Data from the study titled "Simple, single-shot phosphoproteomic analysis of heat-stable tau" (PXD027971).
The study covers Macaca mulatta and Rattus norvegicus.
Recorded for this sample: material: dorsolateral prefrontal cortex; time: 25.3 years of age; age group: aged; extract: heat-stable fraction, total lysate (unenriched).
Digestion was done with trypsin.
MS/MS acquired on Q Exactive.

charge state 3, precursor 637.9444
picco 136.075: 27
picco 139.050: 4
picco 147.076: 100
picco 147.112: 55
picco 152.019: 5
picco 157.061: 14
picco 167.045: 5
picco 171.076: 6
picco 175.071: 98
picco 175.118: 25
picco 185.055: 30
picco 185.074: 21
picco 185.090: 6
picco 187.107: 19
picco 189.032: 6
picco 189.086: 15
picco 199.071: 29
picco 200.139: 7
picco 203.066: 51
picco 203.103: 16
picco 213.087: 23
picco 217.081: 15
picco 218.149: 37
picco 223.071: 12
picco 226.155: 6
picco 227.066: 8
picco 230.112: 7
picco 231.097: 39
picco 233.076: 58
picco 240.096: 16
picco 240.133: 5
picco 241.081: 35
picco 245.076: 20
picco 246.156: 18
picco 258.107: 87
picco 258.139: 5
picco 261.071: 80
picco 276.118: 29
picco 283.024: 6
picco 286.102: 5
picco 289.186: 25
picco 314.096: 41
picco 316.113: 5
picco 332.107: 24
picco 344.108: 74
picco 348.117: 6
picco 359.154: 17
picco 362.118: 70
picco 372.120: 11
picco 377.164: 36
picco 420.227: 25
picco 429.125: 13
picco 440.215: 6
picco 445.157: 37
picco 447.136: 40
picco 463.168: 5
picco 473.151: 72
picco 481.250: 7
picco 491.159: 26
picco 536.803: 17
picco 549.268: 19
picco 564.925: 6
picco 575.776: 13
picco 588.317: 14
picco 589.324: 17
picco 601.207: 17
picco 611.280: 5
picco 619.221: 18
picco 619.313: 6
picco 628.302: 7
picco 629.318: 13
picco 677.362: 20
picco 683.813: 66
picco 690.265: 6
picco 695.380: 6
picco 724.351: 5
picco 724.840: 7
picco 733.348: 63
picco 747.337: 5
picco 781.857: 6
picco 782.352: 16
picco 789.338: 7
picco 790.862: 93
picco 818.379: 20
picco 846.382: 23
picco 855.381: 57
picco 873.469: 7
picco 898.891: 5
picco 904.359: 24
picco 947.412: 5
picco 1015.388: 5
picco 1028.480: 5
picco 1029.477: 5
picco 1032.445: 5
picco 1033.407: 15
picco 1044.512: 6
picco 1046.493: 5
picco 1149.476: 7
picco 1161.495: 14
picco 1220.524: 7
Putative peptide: DSEDVSERDSDKEMAAK [99%]
Modifications: none
Calculated mass: 1910.8164 Da
Precursor error: -2.6 ppm
Explained intensity: 38%
Labelled peaks:
147.11  y1
175.07  a2
185.06  b2-H2O
200.14  y2-H2O
203.07  b2
218.15  y2
289.19  y3
314.10  b3-H2O
332.11  b3
420.23  y4
429.13  b4-H2O
440.22  y8++
447.14  b4
549.27  y5
575.78  y10++
677.36  y6
683.81  y12++
724.35  y13-H2O++
724.84  y13-NH3++
733.35  y13++
781.86  y14-H2O++
782.35  y14-NH3++
790.86  y14++
846.38  y15-H2O++
855.38  y15++
898.89  y16++
1015.39  b9-H2O
1033.41  b9